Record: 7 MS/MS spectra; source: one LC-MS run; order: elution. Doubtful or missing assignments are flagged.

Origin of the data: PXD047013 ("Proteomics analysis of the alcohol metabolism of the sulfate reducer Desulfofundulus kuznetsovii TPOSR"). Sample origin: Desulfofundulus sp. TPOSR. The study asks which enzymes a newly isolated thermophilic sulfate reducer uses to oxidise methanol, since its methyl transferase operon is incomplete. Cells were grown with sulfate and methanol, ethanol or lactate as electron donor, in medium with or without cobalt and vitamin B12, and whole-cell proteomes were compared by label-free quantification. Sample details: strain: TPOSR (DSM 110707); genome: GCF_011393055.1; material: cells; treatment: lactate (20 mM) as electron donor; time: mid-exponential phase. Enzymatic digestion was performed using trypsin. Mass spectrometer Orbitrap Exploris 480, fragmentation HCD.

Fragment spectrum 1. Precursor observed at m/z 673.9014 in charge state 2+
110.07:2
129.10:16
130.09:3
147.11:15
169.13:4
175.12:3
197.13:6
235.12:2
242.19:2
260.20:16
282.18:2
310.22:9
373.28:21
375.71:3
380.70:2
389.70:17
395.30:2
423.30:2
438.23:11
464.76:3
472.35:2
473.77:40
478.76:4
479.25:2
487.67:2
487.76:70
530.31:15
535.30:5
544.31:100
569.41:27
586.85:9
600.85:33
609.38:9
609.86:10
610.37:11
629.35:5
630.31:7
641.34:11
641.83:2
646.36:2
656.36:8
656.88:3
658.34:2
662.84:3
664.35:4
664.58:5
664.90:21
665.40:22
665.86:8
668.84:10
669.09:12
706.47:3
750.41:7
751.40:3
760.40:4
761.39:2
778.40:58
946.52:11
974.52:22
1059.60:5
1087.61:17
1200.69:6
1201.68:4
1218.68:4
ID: EAGRVQHPVLLK (99%)
Fragment matches:
110.07:2 "immonium H"
129.10:16 "y1-H2O"
130.09:3 "y1-NH3"
147.11:15 "y1"
169.13:4 "internal PV-CO"
175.12:3 "unassigned"
197.13:6 "internal PV"
235.12:2 "internal HP"
242.19:2 "y2-H2O"
260.20:16 "y2"
282.18:2 "unassigned"
310.22:9 "internal PVL"
373.28:21 "y3"
375.71:3 "unassigned"
380.70:2 "b7-H2O++"
389.70:17 "b7++"
395.30:2 "unassigned"
423.30:2 "internal PVLL"
438.23:11 "b8++"
464.76:3 "unassigned"
472.35:2 "y4"
473.77:40 "unassigned"
478.76:4 "b9-H2O++"
479.25:2 "b9-NH3++"
487.67:2 "unassigned"
487.76:70 "b9++"
530.31:15 "unassigned"
535.30:5 "b10-H2O++"
544.31:100 "b10++"
569.41:27 "y5"
586.85:9 "unassigned"
600.85:33 "b11++"
609.38:9 "y11++"
609.86:10 "unassigned"
610.37:11 "unassigned"
629.35:5 "unassigned"
630.31:7 "unassigned"
641.34:11 "b6"
641.83:2 "unassigned"
646.36:2 "unassigned"
656.36:8 "unassigned"
656.88:3 "unassigned"
658.34:2 "unassigned"
662.84:3 "unassigned"
664.35:4 "unassigned"
664.58:5 "unassigned"
664.90:21 "precursor-H2O++"
665.40:22 "unassigned"
665.86:8 "unassigned"
668.84:10 "unassigned"
669.09:12 "unassigned"
706.47:3 "y6"
750.41:7 "a7"
751.40:3 "unassigned"
760.40:4 "unassigned"
761.39:2 "unassigned"
778.40:58 "b7"
946.52:11 "a9"
974.52:22 "b9"
1059.60:5 "a10"
1087.61:17 "b10"
1200.69:6 "b11"
1201.68:4 "unassigned"
1218.68:4 "unassigned"

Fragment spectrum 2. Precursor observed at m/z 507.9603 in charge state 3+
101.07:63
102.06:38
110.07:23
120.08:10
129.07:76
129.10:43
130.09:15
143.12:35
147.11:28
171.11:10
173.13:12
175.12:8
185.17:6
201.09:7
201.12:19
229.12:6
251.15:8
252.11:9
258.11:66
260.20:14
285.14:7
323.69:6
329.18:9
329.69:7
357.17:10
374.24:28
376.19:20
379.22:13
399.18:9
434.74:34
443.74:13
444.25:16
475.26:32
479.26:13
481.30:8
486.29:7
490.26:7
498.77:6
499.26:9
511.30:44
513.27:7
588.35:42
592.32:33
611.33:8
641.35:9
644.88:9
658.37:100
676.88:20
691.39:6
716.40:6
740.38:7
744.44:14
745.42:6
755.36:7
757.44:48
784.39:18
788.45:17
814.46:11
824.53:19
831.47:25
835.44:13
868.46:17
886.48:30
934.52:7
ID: HLVANGVSGVIVSNR (90%)
Fragment matches:
101.07:63 "unassigned"
102.06:38 "unassigned"
110.07:23 "immonium H"
120.08:10 "unassigned"
129.07:76 "unassigned"
129.10:43 "unassigned"
130.09:15 "unassigned"
143.12:35 "unassigned"
147.11:28 "unassigned"
171.11:10 "unassigned"
173.13:12 "unassigned"
175.12:8 "y1"
185.17:6 "unassigned"
201.09:7 "unassigned"
201.12:19 "unassigned"
229.12:6 "unassigned"
251.15:8 "b2"
252.11:9 "unassigned"
258.11:66 "unassigned"
260.20:14 "unassigned"
285.14:7 "unassigned"
323.69:6 "unassigned"
329.18:9 "unassigned"
329.69:7 "unassigned"
357.17:10 "unassigned"
374.24:28 "unassigned"
376.19:20 "y3"
379.22:13 "unassigned"
399.18:9 "unassigned"
434.74:34 "unassigned"
443.74:13 "unassigned"
444.25:16 "unassigned"
475.26:32 "y4"
479.26:13 "unassigned"
481.30:8 "unassigned"
486.29:7 "unassigned"
490.26:7 "unassigned"
498.77:6 "unassigned"
499.26:9 "unassigned"
511.30:44 "unassigned"
513.27:7 "unassigned"
588.35:42 "y5"
592.32:33 "b6"
611.33:8 "unassigned"
641.35:9 "unassigned"
644.88:9 "unassigned"
658.37:100 "unassigned"
676.88:20 "unassigned"
691.39:6 "b7"
716.40:6 "unassigned"
740.38:7 "unassigned"
744.44:14 "y7"
745.42:6 "unassigned"
755.36:7 "unassigned"
757.44:48 "unassigned"
784.39:18 "unassigned"
788.45:17 "unassigned"
814.46:11 "unassigned"
824.53:19 "unassigned"
831.47:25 "y8"
835.44:13 "b9"
868.46:17 "unassigned"
886.48:30 "unassigned"
934.52:7 "b10"

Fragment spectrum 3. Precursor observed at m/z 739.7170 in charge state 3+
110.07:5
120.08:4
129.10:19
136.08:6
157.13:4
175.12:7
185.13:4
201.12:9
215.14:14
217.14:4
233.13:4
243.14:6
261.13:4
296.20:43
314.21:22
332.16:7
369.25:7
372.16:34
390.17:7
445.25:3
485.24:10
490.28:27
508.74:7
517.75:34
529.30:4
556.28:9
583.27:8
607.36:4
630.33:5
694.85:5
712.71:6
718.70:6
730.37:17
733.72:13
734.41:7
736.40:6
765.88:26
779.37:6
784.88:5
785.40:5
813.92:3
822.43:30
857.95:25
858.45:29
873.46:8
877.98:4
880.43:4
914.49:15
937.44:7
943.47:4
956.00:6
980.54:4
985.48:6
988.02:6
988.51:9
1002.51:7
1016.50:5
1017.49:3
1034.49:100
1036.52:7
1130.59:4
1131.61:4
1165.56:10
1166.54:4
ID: EIMLSLAAEEKEHEAIFTR (99%)
Fragment matches:
110.07:5 "immonium H"
120.08:4 "immonium F"
129.10:19 "unassigned"
136.08:6 "unassigned"
157.13:4 "unassigned"
175.12:7 "y1"
185.13:4 "unassigned"
201.12:9 "unassigned"
215.14:14 "a2"
217.14:4 "unassigned"
233.13:4 "unassigned"
243.14:6 "b2"
261.13:4 "unassigned"
296.20:43 "internal LSL-H2O"
314.21:22 "internal LSL"
332.16:7 "internal MLS"
369.25:7 "unassigned"
372.16:34 "unassigned"
390.17:7 "unassigned"
445.25:3 "internal IMLS"
485.24:10 "unassigned"
490.28:27 "unassigned"
508.74:7 "unassigned"
517.75:34 "unassigned"
529.30:4 "unassigned"
556.28:9 "b5-H2O"
583.27:8 "unassigned"
607.36:4 "y5"
630.33:5 "y10++"
694.85:5 "y11++"
712.71:6 "unassigned"
718.70:6 "unassigned"
730.37:17 "y12++"
733.72:13 "precursor-H2O+++"
734.41:7 "unassigned"
736.40:6 "y6"
765.88:26 "y13++"
779.37:6 "unassigned"
784.88:5 "unassigned"
785.40:5 "unassigned"
813.92:3 "y14-NH3++"
822.43:30 "y14++"
857.95:25 "unassigned"
858.45:29 "unassigned"
873.46:8 "y7"
877.98:4 "unassigned"
880.43:4 "unassigned"
914.49:15 "unassigned"
937.44:7 "unassigned"
943.47:4 "unassigned"
956.00:6 "unassigned"
980.54:4 "unassigned"
985.48:6 "y8-NH3"
988.02:6 "y17++"
988.51:9 "unassigned"
1002.51:7 "y8"
1016.50:5 "unassigned"
1017.49:3 "unassigned"
1034.49:100 "unassigned"
1036.52:7 "unassigned"
1130.59:4 "y9"
1131.61:4 "y9 isotope"
1165.56:10 "unassigned"
1166.54:4 "unassigned"

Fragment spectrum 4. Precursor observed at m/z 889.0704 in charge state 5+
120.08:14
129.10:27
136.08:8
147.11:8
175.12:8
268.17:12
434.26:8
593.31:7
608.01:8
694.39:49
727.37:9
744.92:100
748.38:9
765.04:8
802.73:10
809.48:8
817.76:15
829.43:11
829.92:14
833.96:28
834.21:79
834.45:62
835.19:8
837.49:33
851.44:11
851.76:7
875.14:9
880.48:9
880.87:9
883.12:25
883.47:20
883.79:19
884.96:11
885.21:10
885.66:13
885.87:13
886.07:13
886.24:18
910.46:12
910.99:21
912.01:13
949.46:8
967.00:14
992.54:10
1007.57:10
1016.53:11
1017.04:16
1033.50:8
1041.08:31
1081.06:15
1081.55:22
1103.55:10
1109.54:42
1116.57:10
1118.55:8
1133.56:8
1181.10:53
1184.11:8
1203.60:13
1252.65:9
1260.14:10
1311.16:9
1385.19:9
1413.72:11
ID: MRESLTIYDPASRGIELVEAEPYFGKPGVPGVDRPPTQLR (90%)
Fragment matches:
120.08:14 "immonium F"
129.10:27 "unassigned"
136.08:8 "immonium Y"
147.11:8 "unassigned"
175.12:8 "y1"
268.17:12 "unassigned"
434.26:8 "y7++"
593.31:7 "internal PYFGK"
608.01:8 "unassigned"
694.39:49 "y19+++"
727.37:9 "unassigned"
744.92:100 "y14++"
748.38:9 "unassigned"
765.04:8 "unassigned"
802.73:10 "unassigned"
809.48:8 "unassigned"
817.76:15 "unassigned"
829.43:11 "unassigned"
829.92:14 "unassigned"
833.96:28 "unassigned"
834.21:79 "unassigned"
834.45:62 "unassigned"
835.19:8 "unassigned"
837.49:33 "y16++"
851.44:11 "unassigned"
851.76:7 "unassigned"
875.14:9 "unassigned"
880.48:9 "unassigned"
880.87:9 "unassigned"
883.12:25 "unassigned"
883.47:20 "unassigned"
883.79:19 "unassigned"
884.96:11 "unassigned"
885.21:10 "unassigned"
885.66:13 "precursor-NH3^5"
885.87:13 "unassigned"
886.07:13 "unassigned"
886.24:18 "unassigned"
910.46:12 "b16++"
910.99:21 "unassigned"
912.01:13 "unassigned"
949.46:8 "unassigned"
967.00:14 "b17++"
992.54:10 "y18++"
1007.57:10 "unassigned"
1016.53:11 "b18++"
1017.04:16 "b18++ isotope"
1033.50:8 "unassigned"
1041.08:31 "y19++"
1081.06:15 "b19++"
1081.55:22 "b19++ isotope"
1103.55:10 "unassigned"
1109.54:42 "b9"
1116.57:10 "b20++"
1118.55:8 "unassigned"
1133.56:8 "unassigned"
1181.10:53 "b21++"
1184.11:8 "unassigned"
1203.60:13 "unassigned"
1252.65:9 "unassigned"
1260.14:10 "unassigned"
1311.16:9 "b23++"
1385.19:9 "unassigned"
1413.72:11 "unassigned"

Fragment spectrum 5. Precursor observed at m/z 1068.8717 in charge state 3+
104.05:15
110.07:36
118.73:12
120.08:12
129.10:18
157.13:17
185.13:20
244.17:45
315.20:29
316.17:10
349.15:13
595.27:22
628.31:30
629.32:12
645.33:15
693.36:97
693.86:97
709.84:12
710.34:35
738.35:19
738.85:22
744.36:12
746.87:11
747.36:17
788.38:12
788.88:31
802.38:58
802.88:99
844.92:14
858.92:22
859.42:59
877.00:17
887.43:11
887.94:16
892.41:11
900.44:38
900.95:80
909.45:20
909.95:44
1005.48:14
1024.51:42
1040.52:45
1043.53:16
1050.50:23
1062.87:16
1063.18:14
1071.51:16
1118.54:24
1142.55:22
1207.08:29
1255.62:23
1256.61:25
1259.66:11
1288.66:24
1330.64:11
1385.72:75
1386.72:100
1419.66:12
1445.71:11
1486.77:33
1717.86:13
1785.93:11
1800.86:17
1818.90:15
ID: ALMFSHGFNIHYGQITPPGDVDVFM(+15.99)VAPK (90%)
Fragment matches:
104.05:15 "immonium M"
110.07:36 "immonium H"
118.73:12 "unassigned"
120.08:12 "immonium F"
129.10:18 "y1-H2O"
157.13:17 "a2"
185.13:20 "b2"
244.17:45 "y2"
315.20:29 "y3"
316.17:10 "b3"
349.15:13 "internal YGQ"
595.27:22 "unassigned"
628.31:30 "b11++"
629.32:12 "unassigned"
645.33:15 "unassigned"
693.36:97 "unassigned"
693.86:97 "unassigned"
709.84:12 "b12++"
710.34:35 "unassigned"
738.35:19 "b13++"
738.85:22 "b13++ isotope"
744.36:12 "b7"
746.87:11 "unassigned"
747.36:17 "unassigned"
788.38:12 "unassigned"
788.88:31 "unassigned"
802.38:58 "b14++"
802.88:99 "b14++ isotope"
844.92:14 "unassigned"
858.92:22 "b15++"
859.42:59 "unassigned"
877.00:17 "unassigned"
887.43:11 "unassigned"
887.94:16 "unassigned"
892.41:11 "unassigned"
900.44:38 "b16-H2O++"
900.95:80 "b16-NH3++"
909.45:20 "b16++"
909.95:44 "b16++ isotope"
1005.48:14 "unassigned"
1024.51:42 "unassigned"
1040.52:45 "unassigned"
1043.53:16 "unassigned"
1050.50:23 "unassigned"
1062.87:16 "precursor-H2O+++"
1063.18:14 "precursor-NH3+++"
1071.51:16 "unassigned"
1118.54:24 "b10"
1142.55:22 "unassigned"
1207.08:29 "unassigned"
1255.62:23 "b11"
1256.61:25 "unassigned"
1259.66:11 "unassigned"
1288.66:24 "unassigned"
1330.64:11 "unassigned"
1385.72:75 "unassigned"
1386.72:100 "unassigned"
1419.66:12 "unassigned"
1445.71:11 "b26++"
1486.77:33 "unassigned"
1717.86:13 "unassigned"
1785.93:11 "unassigned"
1800.86:17 "b16-NH3"
1818.90:15 "unassigned"

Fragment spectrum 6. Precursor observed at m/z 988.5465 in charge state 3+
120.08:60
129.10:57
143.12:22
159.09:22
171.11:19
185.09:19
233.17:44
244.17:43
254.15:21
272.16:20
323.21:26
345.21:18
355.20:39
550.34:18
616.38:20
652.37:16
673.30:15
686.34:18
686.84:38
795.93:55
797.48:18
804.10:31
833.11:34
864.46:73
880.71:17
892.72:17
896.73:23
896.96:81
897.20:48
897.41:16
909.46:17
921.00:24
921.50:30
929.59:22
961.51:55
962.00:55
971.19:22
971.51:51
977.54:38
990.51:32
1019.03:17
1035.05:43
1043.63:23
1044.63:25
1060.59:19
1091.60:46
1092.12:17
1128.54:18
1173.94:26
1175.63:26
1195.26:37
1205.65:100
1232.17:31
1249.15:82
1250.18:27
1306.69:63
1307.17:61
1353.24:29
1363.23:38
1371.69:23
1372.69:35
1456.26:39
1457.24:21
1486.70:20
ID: FIGGKITLVNPPKINPPFDEFFFTPK (60%); alternatively other (40%)
Fragment matches:
120.08:60 "immonium F"
129.10:57 "y1-H2O"
143.12:22 "unassigned"
159.09:22 "unassigned"
171.11:19 "unassigned"
185.09:19 "unassigned"
233.17:44 "a2"
244.17:43 "y2"
254.15:21 "unassigned"
272.16:20 "unassigned"
323.21:26 "unassigned"
345.21:18 "y3"
355.20:39 "unassigned"
550.34:18 "unassigned"
616.38:20 "b6"
652.37:16 "unassigned"
673.30:15 "unassigned"
686.34:18 "y11++"
686.84:38 "unassigned"
795.93:55 "unassigned"
797.48:18 "unassigned"
804.10:31 "unassigned"
833.11:34 "unassigned"
864.46:73 "unassigned"
880.71:17 "unassigned"
892.72:17 "unassigned"
896.73:23 "unassigned"
896.96:81 "unassigned"
897.20:48 "unassigned"
897.41:16 "unassigned"
909.46:17 "unassigned"
921.00:24 "unassigned"
921.50:30 "unassigned"
929.59:22 "b9"
961.51:55 "unassigned"
962.00:55 "unassigned"
971.19:22 "unassigned"
971.51:51 "unassigned"
977.54:38 "unassigned"
990.51:32 "unassigned"
1019.03:17 "unassigned"
1035.05:43 "unassigned"
1043.63:23 "b10"
1044.63:25 "b10 isotope"
1060.59:19 "unassigned"
1091.60:46 "unassigned"
1092.12:17 "unassigned"
1128.54:18 "unassigned"
1173.94:26 "unassigned"
1175.63:26 "unassigned"
1195.26:37 "unassigned"
1205.65:100 "unassigned"
1232.17:31 "unassigned"
1249.15:82 "unassigned"
1250.18:27 "unassigned"
1306.69:63 "unassigned"
1307.17:61 "unassigned"
1353.24:29 "unassigned"
1363.23:38 "unassigned"
1371.69:23 "y11"
1372.69:35 "y11 isotope"
1456.26:39 "unassigned"
1457.24:21 "unassigned"
1486.70:20 "unassigned"

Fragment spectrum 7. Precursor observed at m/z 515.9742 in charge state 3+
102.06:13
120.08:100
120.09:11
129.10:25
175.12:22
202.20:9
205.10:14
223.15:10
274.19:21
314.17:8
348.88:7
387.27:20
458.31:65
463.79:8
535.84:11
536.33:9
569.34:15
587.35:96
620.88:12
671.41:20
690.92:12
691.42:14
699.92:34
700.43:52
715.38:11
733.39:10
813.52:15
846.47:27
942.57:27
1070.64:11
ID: FGTGIKELLEAIVR (99%)
Fragment matches:
102.06:13 "immonium E"
120.08:100 "immonium F"
120.09:11 "unassigned"
129.10:25 "unassigned"
175.12:22 "y1"
202.20:9 "unassigned"
205.10:14 "b2"
223.15:10 "unassigned"
274.19:21 "y2"
314.17:8 "internal LEA"
348.88:7 "unassigned"
387.27:20 "y3"
458.31:65 "y4"
463.79:8 "unassigned"
535.84:11 "y9++"
536.33:9 "unassigned"
569.34:15 "y5-H2O"
587.35:96 "y5"
620.88:12 "y11++"
671.41:20 "y12++"
690.92:12 "y13-H2O++"
691.42:14 "y13-H2O++ isotope"
699.92:34 "y13++"
700.43:52 "y6"
715.38:11 "b7-H2O"
733.39:10 "b7"
813.52:15 "y7"
846.47:27 "b8"
942.57:27 "y8"
1070.64:11 "y9"